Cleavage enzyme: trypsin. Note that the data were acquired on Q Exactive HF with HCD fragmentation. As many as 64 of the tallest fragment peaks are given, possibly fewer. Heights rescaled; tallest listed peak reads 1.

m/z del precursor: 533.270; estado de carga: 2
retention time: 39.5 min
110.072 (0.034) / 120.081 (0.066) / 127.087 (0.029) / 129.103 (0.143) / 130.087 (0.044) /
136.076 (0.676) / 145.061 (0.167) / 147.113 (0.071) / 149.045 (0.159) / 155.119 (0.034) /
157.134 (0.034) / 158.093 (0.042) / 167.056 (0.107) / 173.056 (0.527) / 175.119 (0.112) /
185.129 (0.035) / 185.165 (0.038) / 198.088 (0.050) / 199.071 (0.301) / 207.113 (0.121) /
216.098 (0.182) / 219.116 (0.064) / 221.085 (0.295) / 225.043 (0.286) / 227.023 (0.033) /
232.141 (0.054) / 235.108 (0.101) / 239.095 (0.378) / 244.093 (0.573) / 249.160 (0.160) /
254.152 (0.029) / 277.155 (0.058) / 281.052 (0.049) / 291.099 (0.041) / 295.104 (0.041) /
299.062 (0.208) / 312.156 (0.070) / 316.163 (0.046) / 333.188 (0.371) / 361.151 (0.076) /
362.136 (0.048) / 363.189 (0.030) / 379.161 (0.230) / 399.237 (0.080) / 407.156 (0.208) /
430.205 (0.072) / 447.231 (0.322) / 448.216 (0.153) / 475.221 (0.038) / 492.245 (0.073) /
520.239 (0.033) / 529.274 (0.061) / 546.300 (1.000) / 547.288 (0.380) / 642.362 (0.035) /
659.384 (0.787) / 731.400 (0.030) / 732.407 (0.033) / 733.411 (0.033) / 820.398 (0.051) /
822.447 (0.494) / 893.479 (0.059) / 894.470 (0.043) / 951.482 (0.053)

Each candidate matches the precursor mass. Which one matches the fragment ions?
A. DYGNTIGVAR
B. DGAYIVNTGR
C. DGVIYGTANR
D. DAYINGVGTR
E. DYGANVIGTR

Option B.

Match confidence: firm, 99%
Ions assigned: immonium Y (136.076) | a2 (145.061) | y1-NH3 (158.093) | b2 (173.056) | y1 (175.119) | int AY-CO (207.113) | a3 (216.098) | y2 (232.141) | int AY (235.108) | b3 (244.093) | int YI-CO (249.160) | int YI (277.155) | y3-NH3 (316.163) | y3 (333.188) | a4 (379.161) | b4 (407.156) | y4-NH3 (430.205) | y4 (447.231) | a5 (492.245) | b5 (520.239) | y5-NH3 (529.274) | y5 (546.300) | y6-NH3 (642.362) | y6 (659.384) | y7 (822.447) | y8 (893.479)